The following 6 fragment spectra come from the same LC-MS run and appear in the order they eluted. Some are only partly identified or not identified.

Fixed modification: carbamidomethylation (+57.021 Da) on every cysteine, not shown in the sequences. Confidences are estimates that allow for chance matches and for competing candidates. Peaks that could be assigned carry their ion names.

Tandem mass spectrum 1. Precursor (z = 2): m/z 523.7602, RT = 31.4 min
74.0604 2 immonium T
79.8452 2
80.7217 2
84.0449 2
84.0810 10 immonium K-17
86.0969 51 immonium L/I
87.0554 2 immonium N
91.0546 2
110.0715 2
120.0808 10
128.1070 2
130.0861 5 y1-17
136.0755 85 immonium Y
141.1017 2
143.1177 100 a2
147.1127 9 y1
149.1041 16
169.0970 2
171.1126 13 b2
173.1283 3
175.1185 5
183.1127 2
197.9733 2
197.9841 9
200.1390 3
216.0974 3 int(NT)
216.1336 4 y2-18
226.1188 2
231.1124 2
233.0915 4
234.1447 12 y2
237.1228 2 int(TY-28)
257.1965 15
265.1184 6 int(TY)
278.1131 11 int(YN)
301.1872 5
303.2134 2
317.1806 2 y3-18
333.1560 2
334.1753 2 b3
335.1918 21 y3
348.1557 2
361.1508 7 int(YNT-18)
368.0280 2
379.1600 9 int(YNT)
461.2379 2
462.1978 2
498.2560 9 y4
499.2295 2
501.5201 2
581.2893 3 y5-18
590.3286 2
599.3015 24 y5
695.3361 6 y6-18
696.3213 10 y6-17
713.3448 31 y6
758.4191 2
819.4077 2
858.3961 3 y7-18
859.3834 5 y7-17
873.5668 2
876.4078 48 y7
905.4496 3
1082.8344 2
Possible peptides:
* GIYNTYTSK	99%
Theoretical neutral mass: 1045.5080 Da; Precursor mass error: -2.1 ppm; Taxon: Schistosoma mansoni; Observed mass: 1045.506 Da; Order not shown by the fragments: G1-I2

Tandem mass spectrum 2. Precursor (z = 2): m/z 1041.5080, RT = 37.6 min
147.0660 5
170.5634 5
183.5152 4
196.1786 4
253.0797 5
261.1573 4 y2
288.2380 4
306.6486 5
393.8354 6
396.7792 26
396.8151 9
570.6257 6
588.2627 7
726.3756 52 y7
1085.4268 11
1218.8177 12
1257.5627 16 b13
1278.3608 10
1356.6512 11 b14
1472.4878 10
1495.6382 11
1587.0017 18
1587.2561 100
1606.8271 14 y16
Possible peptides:
* DSSSVASSGTLHQVPVGPDNK	60%
Observed mass: 2081.001 Da

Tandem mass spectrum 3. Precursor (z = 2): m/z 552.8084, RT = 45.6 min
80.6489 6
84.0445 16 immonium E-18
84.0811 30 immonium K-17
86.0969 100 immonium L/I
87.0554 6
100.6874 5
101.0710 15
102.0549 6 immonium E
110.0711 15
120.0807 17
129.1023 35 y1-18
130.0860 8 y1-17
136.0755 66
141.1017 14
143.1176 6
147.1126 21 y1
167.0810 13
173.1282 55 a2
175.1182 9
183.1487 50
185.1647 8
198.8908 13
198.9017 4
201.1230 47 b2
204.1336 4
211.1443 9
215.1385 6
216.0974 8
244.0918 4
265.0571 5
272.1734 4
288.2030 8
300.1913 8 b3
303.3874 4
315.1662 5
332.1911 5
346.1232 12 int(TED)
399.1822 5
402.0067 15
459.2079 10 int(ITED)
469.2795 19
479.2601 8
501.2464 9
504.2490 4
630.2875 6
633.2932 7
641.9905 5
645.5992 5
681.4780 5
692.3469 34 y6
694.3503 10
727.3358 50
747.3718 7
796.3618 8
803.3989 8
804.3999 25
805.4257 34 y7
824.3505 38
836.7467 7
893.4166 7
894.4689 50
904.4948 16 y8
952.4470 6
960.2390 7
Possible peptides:
* SLVITEDISK	90%
Theoretical neutral mass: 1103.6074 Da; Precursor mass error: -4.7 ppm; Taxon: Schistosoma mansoni; Observed mass: 1103.602 Da; Order not shown by the fragments: S1-L2, T5-S9

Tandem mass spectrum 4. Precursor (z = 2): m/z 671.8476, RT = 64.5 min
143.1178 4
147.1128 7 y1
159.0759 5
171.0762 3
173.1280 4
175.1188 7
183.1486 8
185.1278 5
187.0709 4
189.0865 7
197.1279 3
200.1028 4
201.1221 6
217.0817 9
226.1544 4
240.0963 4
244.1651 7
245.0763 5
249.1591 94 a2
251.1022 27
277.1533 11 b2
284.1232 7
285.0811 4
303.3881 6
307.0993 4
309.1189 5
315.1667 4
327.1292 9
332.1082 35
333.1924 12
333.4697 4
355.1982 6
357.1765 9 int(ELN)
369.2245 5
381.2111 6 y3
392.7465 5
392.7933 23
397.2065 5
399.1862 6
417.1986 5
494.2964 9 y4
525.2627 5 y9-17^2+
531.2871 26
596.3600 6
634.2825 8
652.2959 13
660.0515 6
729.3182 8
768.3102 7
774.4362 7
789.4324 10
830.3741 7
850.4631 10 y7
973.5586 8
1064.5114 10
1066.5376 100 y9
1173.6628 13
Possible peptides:
* YISELNELFSK	95%
Theoretical neutral mass: 1341.6816 Da; Precursor mass error: -0.7 ppm; Taxon: Schistosoma mansoni; Observed mass: 1341.681 Da; Order not shown by the fragments: Y1-I2, S3-E4, L5-E7, F9-S10

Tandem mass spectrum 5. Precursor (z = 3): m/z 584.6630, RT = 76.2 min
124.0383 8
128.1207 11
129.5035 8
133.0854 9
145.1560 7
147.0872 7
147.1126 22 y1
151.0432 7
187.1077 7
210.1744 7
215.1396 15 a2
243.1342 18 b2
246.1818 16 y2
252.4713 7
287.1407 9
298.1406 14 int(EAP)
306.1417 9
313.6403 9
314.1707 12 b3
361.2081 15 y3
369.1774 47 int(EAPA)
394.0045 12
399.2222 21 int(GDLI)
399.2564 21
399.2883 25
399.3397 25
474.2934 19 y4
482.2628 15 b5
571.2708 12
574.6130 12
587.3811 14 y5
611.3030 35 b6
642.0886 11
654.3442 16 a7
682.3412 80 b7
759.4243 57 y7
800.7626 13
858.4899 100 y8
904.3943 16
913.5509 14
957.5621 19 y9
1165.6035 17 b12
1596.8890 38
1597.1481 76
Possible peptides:
* IEAPAEALVVGDLIDVK	99%
Theoretical neutral mass: 1750.9717 Da; Precursor mass error: -2.6 ppm; Observed mass: 1750.967 Da; Order not shown by the fragments: I1-E2, P4-A5, G11-D12

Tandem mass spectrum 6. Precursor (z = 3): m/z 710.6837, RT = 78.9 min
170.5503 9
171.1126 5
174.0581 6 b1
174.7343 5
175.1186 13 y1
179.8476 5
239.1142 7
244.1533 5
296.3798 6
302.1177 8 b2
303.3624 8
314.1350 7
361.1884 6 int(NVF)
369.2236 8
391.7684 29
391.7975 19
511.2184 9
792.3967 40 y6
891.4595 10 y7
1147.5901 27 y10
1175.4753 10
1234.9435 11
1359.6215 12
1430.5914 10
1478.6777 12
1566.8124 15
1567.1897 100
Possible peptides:
* [Acetyl]-MQQPGVNSVAANVFNQIDR	90%
Theoretical neutral mass: 2129.0324 Da; Precursor mass error: -1.5 ppm; Taxon: Schistosoma mansoni; Observed mass: 2129.029 Da; Order not shown by the fragments: Q3-V9, A10-N12, F14-D18

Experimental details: The biological material was derived from Schistosoma mansoni. Experimental condition: material: esophageal fragment of adult worm; time: adult, 45 days after mouse infection. The sample was digested using trypsin. Tandem mass spectra were obtained on Q Exactive HF.